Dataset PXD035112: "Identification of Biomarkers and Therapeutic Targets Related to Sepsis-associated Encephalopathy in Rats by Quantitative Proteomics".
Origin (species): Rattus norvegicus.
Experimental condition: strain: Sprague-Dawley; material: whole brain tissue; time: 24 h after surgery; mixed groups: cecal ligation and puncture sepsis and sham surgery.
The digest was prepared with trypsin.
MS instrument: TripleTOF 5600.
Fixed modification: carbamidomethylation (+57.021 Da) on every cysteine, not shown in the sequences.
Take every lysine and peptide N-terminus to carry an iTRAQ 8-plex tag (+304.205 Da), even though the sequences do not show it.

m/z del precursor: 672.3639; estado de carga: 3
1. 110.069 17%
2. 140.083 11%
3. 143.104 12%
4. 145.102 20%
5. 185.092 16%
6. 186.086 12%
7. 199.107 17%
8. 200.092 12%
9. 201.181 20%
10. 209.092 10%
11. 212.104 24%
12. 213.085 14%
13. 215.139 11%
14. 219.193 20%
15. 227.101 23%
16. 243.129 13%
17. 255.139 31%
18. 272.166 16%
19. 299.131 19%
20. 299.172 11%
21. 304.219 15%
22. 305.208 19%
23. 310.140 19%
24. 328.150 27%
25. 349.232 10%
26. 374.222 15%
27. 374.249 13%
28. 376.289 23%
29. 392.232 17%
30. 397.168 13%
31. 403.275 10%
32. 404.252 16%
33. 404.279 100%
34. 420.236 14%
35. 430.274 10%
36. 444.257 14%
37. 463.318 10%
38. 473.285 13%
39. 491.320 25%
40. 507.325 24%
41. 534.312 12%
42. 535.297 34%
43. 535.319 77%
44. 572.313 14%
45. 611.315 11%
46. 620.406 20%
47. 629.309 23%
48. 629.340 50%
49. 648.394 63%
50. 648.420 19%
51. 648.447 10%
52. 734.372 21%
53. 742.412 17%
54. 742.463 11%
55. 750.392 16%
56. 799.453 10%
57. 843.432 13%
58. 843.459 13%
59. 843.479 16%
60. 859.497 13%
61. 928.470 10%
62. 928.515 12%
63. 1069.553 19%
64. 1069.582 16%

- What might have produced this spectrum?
  VMLPNSPETLGQATPR
How sure: 99%

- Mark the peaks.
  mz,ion
272.166,y2
444.257,y4
572.313,y5
629.340,y6
742.412,y7
843.459,y8
1069.553,y10
404.279,b1
535.319,b2
648.394,b3
859.497,b5
255.139,y2-NH3
611.315,y6-H2O
928.515,b6-H2O
376.289,a1
507.325,a2
620.406,a3
299.131,PNS internal
310.140,PET-H2O internal
328.150,PET internal
305.208,intact tag

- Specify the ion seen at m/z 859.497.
  That's b5 at m/z 859.497, in other words the first 5 residues (VMLPN), charge 1+.